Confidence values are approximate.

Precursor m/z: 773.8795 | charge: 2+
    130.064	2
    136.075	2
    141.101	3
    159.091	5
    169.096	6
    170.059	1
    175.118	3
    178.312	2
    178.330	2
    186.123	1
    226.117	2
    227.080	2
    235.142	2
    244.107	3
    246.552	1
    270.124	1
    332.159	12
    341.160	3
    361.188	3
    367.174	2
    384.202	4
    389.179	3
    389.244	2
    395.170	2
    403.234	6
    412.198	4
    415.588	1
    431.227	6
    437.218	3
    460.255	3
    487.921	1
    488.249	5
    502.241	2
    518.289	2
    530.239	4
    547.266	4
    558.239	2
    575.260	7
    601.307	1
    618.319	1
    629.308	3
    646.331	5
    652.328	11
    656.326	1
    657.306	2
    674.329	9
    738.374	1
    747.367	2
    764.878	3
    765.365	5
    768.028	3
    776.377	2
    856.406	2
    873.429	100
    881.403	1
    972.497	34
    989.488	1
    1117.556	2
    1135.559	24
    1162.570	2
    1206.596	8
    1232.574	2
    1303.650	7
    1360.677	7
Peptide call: WGPAYVPEEETIR
Confidence: confident, 99%
Mods: none; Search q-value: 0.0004; Order taken from the database: E10-I12
Fragment annotation: 136.075 is imm. Y, 141.101 is int. PA-CO, 159.091 is imm. W, 169.096 is int. PA, 175.118 is y1, 226.117 is int. GPA, 244.107 is b2, 332.159 is int. PAY, 341.160 is b3, 384.202 is a4, 389.179 is int. GPAY, 412.198 is b4, 431.227 is int. PAYV, 437.218 is y7 2+, 518.289 is y4, 547.266 is a5, 575.260 is b5, 646.331 is a6, 652.328 is y11 2+, 674.329 is b6, 764.878 is prec-H2O 2+, 765.365 is prec-NH3 2+, 776.377 is y6, 856.406 is y7-NH3, 873.429 is y7, 972.497 is y8, 1117.556 is y9-H2O, 1135.559 is y9, 1206.596 is y10, 1303.650 is y11, 1360.677 is y12

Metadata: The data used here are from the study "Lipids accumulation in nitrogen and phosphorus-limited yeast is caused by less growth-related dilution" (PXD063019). The study covers Yarrowia lipolytica and Rhodotorula toruloides. Digest: trypsin. Which fragmentation method? HCD.